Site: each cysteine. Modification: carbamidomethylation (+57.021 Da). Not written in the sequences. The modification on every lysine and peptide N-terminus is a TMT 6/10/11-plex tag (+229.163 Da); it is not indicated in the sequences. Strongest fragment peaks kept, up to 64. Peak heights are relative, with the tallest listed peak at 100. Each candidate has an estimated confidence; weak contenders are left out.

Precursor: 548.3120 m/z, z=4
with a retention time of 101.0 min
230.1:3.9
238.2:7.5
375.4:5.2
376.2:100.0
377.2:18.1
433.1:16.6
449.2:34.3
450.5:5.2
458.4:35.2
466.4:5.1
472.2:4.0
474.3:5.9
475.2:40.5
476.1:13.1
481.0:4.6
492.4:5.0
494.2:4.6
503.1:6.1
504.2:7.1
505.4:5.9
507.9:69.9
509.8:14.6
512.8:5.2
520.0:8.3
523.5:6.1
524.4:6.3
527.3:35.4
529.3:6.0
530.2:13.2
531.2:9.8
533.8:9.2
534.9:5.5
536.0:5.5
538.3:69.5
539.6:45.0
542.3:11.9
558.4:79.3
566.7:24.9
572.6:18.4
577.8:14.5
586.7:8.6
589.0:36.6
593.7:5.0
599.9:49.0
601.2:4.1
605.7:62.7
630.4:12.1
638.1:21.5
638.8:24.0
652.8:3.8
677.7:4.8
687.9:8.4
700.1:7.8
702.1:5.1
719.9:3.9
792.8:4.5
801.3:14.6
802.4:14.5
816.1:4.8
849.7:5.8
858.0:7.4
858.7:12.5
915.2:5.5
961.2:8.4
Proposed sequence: ENIETVVTGSLDDLVK - very strong
Mods: only the fixed ones; Error: -0.4 ppm; Intensity explained: 41%; Cleavages seen: 8 of 15; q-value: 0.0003; Source protein: Superkiller complex protein 8 (Skic8, Q9ERF3); Residues: 30-45; Species: Mus musculus; Stretches of unproven order: E1-T5, L11-L14
Peaks accounted for:
230.1:3.9 unassigned
238.2:7.5 y2++
375.4:5.2 unassigned
376.2:100.0 y1
377.2:18.1 y1 iso1
433.1:16.6 unassigned
449.2:34.3 unassigned
450.5:5.2 unassigned
458.4:35.2 unassigned
466.4:5.1 y6++
472.2:4.0 unassigned
474.3:5.9 unassigned
475.2:40.5 y2
476.1:13.1 y2 iso1
481.0:4.6 unassigned
492.4:5.0 unassigned
494.2:4.6 unassigned
503.1:6.1 unassigned
504.2:7.1 unassigned
505.4:5.9 unassigned
507.9:69.9 unassigned
509.8:14.6 y7++
512.8:5.2 unassigned
520.0:8.3 unassigned
523.5:6.1 unassigned
524.4:6.3 unassigned
527.3:35.4 unassigned
529.3:6.0 unassigned
530.2:13.2 unassigned
531.2:9.8 unassigned
533.8:9.2 unassigned
534.9:5.5 unassigned
536.0:5.5 unassigned
538.3:69.5 y8++
539.6:45.0 unassigned
542.3:11.9 unassigned
558.4:79.3 a3 or b8++
566.7:24.9 unassigned
572.6:18.4 unassigned
577.8:14.5 b9-H2O++
586.7:8.6 unassigned
589.0:36.6 y9++
593.7:5.0 unassigned
599.9:49.0 unassigned
601.2:4.1 unassigned
605.7:62.7 unassigned
630.4:12.1 b10++
638.1:21.5 unassigned
638.8:24.0 y10++
652.8:3.8 unassigned
677.7:4.8 unassigned
687.9:8.4 y11++
700.1:7.8 unassigned
702.1:5.1 unassigned
719.9:3.9 unassigned
792.8:4.5 unassigned
801.3:14.6 unassigned
802.4:14.5 unassigned
816.1:4.8 unassigned
849.7:5.8 unassigned
858.0:7.4 unassigned
858.7:12.5 b14++
915.2:5.5 unassigned
961.2:8.4 unassigned

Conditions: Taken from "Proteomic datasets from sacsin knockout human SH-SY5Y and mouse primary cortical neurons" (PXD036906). Sample from Mus musculus. Proteins were cut into peptides with trypsin. The method of fragmentation was CID. Expect fragment mass errors of up to 0.5 m/z.